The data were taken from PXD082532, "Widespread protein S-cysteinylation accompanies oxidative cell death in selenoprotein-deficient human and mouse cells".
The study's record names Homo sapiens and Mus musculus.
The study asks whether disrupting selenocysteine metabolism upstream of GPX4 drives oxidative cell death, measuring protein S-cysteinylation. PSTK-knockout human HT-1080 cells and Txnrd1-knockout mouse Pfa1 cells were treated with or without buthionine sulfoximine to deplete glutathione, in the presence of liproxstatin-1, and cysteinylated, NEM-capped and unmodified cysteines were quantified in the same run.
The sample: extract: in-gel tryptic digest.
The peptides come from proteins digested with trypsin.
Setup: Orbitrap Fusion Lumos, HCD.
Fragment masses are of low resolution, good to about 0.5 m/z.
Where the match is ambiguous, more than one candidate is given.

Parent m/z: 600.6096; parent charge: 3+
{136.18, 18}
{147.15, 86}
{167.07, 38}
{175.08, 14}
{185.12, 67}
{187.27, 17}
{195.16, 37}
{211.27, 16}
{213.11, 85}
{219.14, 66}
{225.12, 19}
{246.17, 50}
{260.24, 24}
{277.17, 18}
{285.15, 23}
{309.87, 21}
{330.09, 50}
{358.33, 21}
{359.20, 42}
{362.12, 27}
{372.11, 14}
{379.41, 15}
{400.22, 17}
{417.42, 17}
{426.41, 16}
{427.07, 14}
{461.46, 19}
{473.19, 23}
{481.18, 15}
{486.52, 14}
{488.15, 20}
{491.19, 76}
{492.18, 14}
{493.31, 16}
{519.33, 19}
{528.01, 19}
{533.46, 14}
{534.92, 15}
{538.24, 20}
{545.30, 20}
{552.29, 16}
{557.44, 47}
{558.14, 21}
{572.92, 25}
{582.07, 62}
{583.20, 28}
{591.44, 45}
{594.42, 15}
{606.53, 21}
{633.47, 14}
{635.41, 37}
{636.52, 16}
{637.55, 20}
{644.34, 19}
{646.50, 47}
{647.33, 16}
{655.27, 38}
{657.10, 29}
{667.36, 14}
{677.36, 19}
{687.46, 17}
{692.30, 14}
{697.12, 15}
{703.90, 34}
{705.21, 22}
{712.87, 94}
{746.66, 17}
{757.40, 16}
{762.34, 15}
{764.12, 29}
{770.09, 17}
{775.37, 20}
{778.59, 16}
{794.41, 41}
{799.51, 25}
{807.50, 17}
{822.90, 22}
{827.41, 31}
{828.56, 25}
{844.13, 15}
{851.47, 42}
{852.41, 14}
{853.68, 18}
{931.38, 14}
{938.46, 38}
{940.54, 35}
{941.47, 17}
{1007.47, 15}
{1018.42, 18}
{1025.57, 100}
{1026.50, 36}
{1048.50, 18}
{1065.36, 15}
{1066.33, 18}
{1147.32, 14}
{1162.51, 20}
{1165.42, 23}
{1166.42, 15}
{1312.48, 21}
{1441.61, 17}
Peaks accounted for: 136.18 -> immonium Y; 147.15 -> y1; 185.12 -> a2; 213.11 -> b2; 246.17 -> y2; 359.20 -> y3; 426.41 -> y7^2; 473.19 -> b4-18; 491.19 -> b4; 492.18 -> b4 isotope; 582.07 -> y10^2; 635.41 -> y5; 636.52 -> y5 isotope; 655.27 -> y11^2; 657.10 -> b11^2; 712.87 -> y12^2; 775.37 -> b6; 794.41 -> y13^2; 822.90 -> y14^2; 827.41 -> b14^2; 851.47 -> y7; 852.41 -> y7 isotope; 931.38 -> b8-18; 938.46 -> y8; 1018.42 -> b9-18; 1025.57 -> y9; 1026.50 -> y9 isotope; 1162.51 -> y10; 1165.42 -> b10; 1166.42 -> b10 isotope; 1312.48 -> b11; 1441.61 -> b12
First choice: (+26)-EGYDFHSSSEFEIVK (50%)